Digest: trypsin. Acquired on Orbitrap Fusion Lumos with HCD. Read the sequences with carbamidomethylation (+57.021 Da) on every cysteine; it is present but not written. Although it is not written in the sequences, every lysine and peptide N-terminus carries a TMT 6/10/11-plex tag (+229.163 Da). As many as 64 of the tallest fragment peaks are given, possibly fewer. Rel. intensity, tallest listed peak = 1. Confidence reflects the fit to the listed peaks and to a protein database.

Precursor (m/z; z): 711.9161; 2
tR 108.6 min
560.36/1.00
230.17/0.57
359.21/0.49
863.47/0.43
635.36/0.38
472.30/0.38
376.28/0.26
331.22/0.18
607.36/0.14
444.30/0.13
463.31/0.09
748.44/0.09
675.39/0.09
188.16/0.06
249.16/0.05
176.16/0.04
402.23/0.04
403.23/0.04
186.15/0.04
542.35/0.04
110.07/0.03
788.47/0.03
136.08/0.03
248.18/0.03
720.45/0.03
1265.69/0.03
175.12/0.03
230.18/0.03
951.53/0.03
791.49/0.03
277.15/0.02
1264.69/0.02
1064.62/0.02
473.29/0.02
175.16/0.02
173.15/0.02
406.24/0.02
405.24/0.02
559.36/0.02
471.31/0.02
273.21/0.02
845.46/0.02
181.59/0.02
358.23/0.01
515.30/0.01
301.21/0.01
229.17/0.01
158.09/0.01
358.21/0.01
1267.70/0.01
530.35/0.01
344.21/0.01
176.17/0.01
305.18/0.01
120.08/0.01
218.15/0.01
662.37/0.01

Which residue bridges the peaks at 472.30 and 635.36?
That is a gap of 163.06, so it matches tyrosine (Y) (residue mass 163.06).

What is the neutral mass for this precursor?
1421.818 Da, obtained as 2 × (m/z − 1.00728).

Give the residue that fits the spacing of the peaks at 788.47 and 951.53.
For a gap of 163.06, the match is tyrosine (Y), with residue mass 163.06.

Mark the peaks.
y1 376.28 | y2 463.31 | y3 560.36 | y4 675.39 | y5 788.47 | y6 951.53 | y7 1064.62 | b1 359.21 | b2 472.30 | b3 635.36 | b4 748.44 | b5 863.47 | y3-H2O 542.35 | b5-H2O 845.46 | a1 331.22 | a2 444.30 | a3 607.36 | a4 720.45 | int. LY-CO 249.16 | int. LY 277.15 | imm Y 136.08 | cleaved tag 230.17

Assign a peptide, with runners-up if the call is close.
1. ELYIDPSK	99%

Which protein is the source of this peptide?
NEDD8 ultimate buster 1 (NUB1, A0A0B8RTF0), residues 371 to 378.

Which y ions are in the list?
y1, y2, y3, y4, y5, y6 and y7.